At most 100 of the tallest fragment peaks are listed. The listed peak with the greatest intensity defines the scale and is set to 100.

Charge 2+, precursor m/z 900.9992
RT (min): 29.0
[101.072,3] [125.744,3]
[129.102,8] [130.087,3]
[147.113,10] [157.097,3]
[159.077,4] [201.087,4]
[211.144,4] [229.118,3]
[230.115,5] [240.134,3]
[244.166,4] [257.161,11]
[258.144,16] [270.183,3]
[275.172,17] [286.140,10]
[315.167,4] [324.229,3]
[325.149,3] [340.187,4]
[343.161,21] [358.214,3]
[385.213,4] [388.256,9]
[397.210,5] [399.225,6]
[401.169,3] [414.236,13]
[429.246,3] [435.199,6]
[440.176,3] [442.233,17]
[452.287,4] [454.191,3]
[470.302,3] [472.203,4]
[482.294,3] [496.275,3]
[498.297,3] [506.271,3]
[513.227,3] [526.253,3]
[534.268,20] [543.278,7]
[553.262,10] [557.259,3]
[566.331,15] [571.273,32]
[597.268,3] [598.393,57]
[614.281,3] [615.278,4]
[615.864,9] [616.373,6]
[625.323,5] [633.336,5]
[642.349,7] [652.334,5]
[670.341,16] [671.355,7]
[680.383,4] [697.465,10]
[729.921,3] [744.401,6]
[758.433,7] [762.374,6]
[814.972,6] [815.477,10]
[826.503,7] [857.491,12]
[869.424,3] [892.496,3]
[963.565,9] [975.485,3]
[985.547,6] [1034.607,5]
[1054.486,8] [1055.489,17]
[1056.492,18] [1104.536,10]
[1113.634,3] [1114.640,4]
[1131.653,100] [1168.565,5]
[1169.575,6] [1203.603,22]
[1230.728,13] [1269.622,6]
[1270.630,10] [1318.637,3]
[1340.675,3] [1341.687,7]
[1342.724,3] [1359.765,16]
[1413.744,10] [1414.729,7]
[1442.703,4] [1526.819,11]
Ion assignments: y1 = 147.113; y2 = 275.172; y3 = 388.256; y5 = 598.393; y6 = 697.465; y7 = 826.503; y8 = 963.565; y9 = 1034.607; y10 = 1131.653; y10^2 = 566.331; y11 = 1230.728; y11^2 = 615.864; y12 = 1359.765; y12^2 = 680.383; y13^2 = 729.921; y14^2 = 758.433; y15^2 = 814.972; b3 = 286.140; b4 = 343.161; b5 = 442.233; b6 = 571.273; b7 = 670.341; b10 = 975.485; b11 = 1104.536; b12 = 1203.603; b14 = 1413.744; b15 = 1526.819; y1-H2O = 129.102; y1-NH3 = 130.087; y2-H2O = 257.161; y10-H2O = 1113.634; b4-H2O = 325.149; b6-H2O = 553.262; b7-H2O = 652.334; a3 = 258.144; a4 = 315.167; a5 = 414.236; a6 = 543.278; a7 = 642.349; int(GV) = 157.097; int(PL) = 211.144; int(DL) = 229.118; int(LGV) = 270.183; int(PLI) = 324.229; int(EVPA) = 397.210; int(LGVE) = 399.225; int(PAHE) = 435.199; int(PLIQ) = 452.287; int(PAHEV) = 534.268; Q immonium = 101.072; y15^2 M+1 = 815.477; y10-H2O M+1 = 1114.640
Putative IDs:
* GDLGVEVPAHEVPLIQK | 0.99
Modifications: none
Formula: C81H133N21O25
Mass error: +3.2 ppm
Bond coverage: 14 of 16
Source protein: Pyruvate kinase (Celly_1256, F0RGQ5)
Taxon: Cellulophaga lytica

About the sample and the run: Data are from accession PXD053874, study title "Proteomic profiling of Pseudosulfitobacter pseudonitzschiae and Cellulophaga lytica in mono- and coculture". Species in the dataset: Cellulophaga lytica and Pseudosulfitobacter pseudonitzschiae. The proteins were cleaved with trypsin. Instrument = Orbitrap Exploris 480; fragmentation = HCD.